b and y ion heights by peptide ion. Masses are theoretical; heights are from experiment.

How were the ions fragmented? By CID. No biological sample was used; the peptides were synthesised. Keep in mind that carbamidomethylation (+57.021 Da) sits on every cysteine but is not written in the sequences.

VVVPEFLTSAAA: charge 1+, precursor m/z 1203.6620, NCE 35
1114.614|999 [b11]
1043.577|599 [b10]
1005.525|80 [y10]
972.540|80 [b9]
906.457|280 [y9]
885.508|70 [b8]
809.404|20 [y8]
784.460|80 [b7]
680.361|10 [y7]
671.376|20 [b6]

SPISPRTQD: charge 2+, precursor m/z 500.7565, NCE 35
816.421|290 [y7]
739.410|20 [b7]
703.337|999 [y6]
638.362|10 [b6]
616.305|769 [y5]
519.252|30 [y4]
482.261|50 [b5]
457.241|370 [y8^2]
434.238|190 [b8^2]
408.714|210 [y7^2]
385.208|320 [b4]
363.151|20 [y3]
352.172|20 [y6^2]
308.656|40 [y5^2]
298.176|260 [b3]
185.092|120 [b2]

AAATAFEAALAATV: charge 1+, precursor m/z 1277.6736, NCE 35
1160.595|909 [b13]
1059.547|999 [b12]
988.510|919 [b11]
917.473|559 [b10]
804.389|170 [b9]
745.409|60 [y8]
733.352|60 [b8]
662.314|10 [b7]

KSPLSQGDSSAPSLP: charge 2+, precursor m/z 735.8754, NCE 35
1355.680|60 [b14]
1255.616|20 [y13]
1242.596|20 [b13]
1058.511|270 [b11]
1045.480|30 [y11]
987.474|30 [b10]
958.448|10 [y10]
900.442|20 [b9]
830.389|10 [y9]
813.410|20 [b8]
698.383|30 [b7]
678.344|999 [b14^2]
658.341|20 [y7]
641.362|30 [b6]
621.802|40 [b13^2]
578.286|10 [b12^2]
529.759|10 [b11^2]
513.303|40 [b5]
484.277|10 [y5]
426.271|50 [b4]
413.239|110 [y4]

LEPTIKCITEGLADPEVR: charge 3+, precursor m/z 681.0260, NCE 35
1242.640|20 [b11]
1185.618|20 [b10]
1056.576|10 [b9]
985.495|20 [y9]
955.528|30 [b8]
933.979|30 [b17^2]
899.972|699 [y16^2]
884.445|30 [b16^2]
856.452|110 [y8]
851.446|10 [y15^2]
800.922|30 [y14^2]
799.431|40 [y7]
771.398|250 [b14^2]
744.380|30 [y13^2]
713.884|260 [b13^2]
686.347|60 [y6]
621.824|130 [b11^2]
615.310|330 [y5]
600.317|999 [y11^2]
593.313|100 [b10^2]
554.318|60 [b5]
543.775|30 [y10^2]
528.792|20 [b9^2]
500.283|480 [y4]
493.251|20 [y9^2]
400.219|10 [y7^2]
274.187|60 [y2]
250.645|10 [y4^2]
243.134|80 [b2]

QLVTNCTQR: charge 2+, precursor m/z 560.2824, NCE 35
991.499|10 [y8]
945.446|50 [b8]
878.415|480 [y7]
817.387|10 [b7]
779.346|999 [y6]
716.340|20 [b6]
678.299|529 [y5]
564.256|50 [y4]
496.253|50 [y8^2]
442.266|40 [b4]
439.711|350 [y7^2]
404.225|200 [y3]
390.177|549 [y6^2]
341.218|190 [b3]
303.178|100 [y2]
242.150|140 [b2]
175.119|60 [y1]

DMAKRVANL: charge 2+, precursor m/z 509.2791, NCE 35
886.456|10 [b8]
772.413|220 [b7]
771.484|240 [y7]
701.376|110 [b6]
700.446|150 [y6]
602.308|50 [b5]
572.352|200 [y5]
451.766|999 [y8^2]
443.732|130 [b8^2]
416.250|20 [y4]
386.710|110 [b7^2]
386.245|290 [y7^2]
351.192|40 [b6^2]
318.112|30 [b3]
317.182|20 [y3]
247.075|140 [b2]
246.145|60 [y2]